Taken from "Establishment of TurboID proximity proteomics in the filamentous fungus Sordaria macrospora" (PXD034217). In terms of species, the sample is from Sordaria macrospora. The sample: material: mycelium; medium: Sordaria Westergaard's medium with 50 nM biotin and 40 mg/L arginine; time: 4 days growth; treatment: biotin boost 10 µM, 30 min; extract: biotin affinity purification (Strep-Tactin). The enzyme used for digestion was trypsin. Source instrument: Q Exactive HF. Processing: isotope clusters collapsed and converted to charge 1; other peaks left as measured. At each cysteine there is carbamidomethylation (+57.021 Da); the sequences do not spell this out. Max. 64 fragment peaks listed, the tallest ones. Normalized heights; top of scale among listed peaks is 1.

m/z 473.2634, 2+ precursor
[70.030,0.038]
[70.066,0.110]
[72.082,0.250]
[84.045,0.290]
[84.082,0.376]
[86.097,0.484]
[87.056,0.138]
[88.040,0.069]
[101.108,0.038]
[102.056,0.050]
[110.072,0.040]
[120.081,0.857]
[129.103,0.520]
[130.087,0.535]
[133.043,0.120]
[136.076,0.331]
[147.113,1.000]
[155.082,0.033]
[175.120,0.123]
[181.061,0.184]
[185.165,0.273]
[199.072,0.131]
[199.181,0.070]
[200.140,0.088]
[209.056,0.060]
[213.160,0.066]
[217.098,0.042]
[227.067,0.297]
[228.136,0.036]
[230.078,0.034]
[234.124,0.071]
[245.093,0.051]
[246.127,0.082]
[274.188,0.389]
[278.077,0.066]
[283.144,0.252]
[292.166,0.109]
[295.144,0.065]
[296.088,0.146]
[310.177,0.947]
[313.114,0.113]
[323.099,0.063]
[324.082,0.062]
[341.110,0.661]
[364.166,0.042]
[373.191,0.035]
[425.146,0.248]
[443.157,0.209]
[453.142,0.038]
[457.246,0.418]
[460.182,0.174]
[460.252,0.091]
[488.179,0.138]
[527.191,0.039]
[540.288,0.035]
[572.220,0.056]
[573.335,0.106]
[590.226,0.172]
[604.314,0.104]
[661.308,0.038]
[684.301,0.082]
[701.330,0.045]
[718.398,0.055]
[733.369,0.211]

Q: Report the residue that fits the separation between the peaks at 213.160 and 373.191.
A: The residue matching the gap of 160.031 is cysteine (C) with carbamidomethylation, residue mass 160.031.

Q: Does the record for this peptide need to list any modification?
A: No, none to report.

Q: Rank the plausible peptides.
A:
1) VLCIADVR [99%]

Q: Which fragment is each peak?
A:
175.120  y1+
274.188  y2+
460.252  y4+
573.335  y5+
733.369  y6+
213.160  b2+
373.191  b3+
185.165  a2+
72.082  imm. V
86.097  imm. L/I
88.040  imm. D
133.043  imm. C(cam)

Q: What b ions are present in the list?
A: b2 and b3.